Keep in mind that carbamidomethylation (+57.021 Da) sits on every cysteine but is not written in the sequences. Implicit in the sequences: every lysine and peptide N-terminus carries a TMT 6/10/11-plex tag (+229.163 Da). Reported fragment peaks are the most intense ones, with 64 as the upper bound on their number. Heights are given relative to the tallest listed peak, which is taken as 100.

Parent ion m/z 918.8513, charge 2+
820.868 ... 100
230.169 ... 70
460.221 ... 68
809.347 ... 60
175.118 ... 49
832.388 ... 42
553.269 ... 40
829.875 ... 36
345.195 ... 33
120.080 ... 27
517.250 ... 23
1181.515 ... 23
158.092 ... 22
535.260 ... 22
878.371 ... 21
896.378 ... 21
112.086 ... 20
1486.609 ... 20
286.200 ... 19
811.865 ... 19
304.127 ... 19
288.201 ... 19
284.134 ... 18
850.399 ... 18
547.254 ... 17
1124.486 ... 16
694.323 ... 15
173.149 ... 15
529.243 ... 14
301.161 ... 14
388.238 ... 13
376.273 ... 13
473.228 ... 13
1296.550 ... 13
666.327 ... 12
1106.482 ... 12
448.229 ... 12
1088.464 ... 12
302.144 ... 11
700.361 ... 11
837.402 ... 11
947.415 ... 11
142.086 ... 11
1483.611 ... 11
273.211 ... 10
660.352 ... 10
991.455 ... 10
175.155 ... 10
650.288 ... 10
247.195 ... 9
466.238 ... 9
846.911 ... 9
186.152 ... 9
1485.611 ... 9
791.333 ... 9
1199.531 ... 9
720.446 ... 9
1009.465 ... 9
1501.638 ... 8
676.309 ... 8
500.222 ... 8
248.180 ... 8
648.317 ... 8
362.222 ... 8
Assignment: DDSFDS[+79.9663]LDS[+79.9663]FGSR [low]; else DDSFDS[+79.9663]LDSFGS[+79.9663]R [very low]; else DDSFDSLDS[+79.9663]FGS[+79.9663]R [very low]
Localization is not certain.
Annotated peaks under the best match:
imm R-NH3	112.086
imm F	120.080
y1-NH3	158.092
y1	175.118
intact tag	230.169
y3-H2O	301.161
y3-NH3	302.144
b1	345.195
y4-H2O	448.229
b2	460.221
y4	466.238
b3-H2O	529.243
y5-H3PO4	535.260
b3	547.254
y6-H3PO4	650.288
a4	666.327
b4-H2O	676.309
b4	694.323
b5-H2O	791.333
b5	809.347
b6-H3PO4	878.371
b7-H3PO4	991.455
b8-H3PO4	1106.482

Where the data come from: Sample species: Homo sapiens. The sample: material: biliary tract cancer cells; strain: KKU-100; time: 15 min; extract: Fe(III)-IMAC phosphopeptide enrichment. Cleavage enzyme: trypsin. The peptides were measured on Q Exactive.